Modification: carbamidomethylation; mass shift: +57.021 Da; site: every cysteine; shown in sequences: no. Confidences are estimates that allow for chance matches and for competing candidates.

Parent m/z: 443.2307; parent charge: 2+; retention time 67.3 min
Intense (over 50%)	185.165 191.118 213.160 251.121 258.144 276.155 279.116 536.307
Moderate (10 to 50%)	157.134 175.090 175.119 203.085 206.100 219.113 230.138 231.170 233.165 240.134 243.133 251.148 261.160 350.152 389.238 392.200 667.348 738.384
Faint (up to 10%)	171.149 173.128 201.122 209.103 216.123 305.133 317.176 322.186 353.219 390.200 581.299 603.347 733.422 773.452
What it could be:
1) FAMFIEK, 0.99
Modified residues: none; Chemical formula: C43H64N8O10S; Monoisotopic mass: 884.4466 Da; Mass error: +0.3 ppm; Intensity explained: 67%; Order not shown by the fragments: E6-K7
Annotation:
175.09 int(AM-CO)
191.12 a2
203.09 int(AM)
219.11 b2
233.17 int(FI-CO)
243.13 int(IE)
251.12 int(MF-CO)
258.14 y2-H2O
261.16 int(FI)
276.16 y2
279.12 int(MF)
350.15 b3
389.24 y3
390.20 int(FIE)
392.20 int(MFI)
536.31 y4
667.35 y5
738.38 y6

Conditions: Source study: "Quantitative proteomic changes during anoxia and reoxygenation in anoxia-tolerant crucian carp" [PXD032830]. Recorded for this sample: organism: Carassius carassius. Digest: trypsin. Instrument | Q Exactive.